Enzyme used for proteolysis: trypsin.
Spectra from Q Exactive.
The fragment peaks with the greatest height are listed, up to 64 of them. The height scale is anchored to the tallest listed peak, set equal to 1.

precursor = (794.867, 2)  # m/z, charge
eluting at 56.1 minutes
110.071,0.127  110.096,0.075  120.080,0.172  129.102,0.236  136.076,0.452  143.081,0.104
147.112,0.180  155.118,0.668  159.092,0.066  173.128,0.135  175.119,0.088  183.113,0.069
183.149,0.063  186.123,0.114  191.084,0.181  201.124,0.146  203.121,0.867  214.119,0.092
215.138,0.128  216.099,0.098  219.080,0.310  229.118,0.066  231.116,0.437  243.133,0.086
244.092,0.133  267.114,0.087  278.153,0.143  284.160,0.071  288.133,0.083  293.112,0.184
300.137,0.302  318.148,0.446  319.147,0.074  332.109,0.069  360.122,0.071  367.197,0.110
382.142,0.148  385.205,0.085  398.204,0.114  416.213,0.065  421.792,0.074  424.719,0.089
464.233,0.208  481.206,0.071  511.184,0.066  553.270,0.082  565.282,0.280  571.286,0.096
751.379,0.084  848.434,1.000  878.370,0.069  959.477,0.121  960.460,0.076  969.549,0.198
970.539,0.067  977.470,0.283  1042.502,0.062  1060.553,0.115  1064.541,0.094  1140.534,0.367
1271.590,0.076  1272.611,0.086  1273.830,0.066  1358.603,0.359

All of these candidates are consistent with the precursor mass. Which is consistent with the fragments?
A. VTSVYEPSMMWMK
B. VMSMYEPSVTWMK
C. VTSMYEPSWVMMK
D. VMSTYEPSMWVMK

B: VMSMYEPSVTWMK.

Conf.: 99%
Peaks accounted for:
ion	m/z
y7	848.434
a2	203.121
Y immonium	136.076
b3	318.148
b2	231.116
y9	1140.534
y11	1358.603
MS internal	219.080
b3-H2O	300.137
y8	977.470
y4	565.282
y1-H2O	129.102
y3	464.233
YE internal	293.112
MS-CO internal	191.084
y1	147.112
SMY internal	382.142
VT internal	201.124
y2	278.153
VT-CO internal	173.128
PSVTW internal	571.286
y7^2+	424.719
PSVT internal	385.205
y6	751.379
TW internal	288.133
y8-NH3	960.460
y10	1271.590
PSV internal	284.160
VT-H2O internal	183.113
SMYE internal	511.184
W immonium	159.092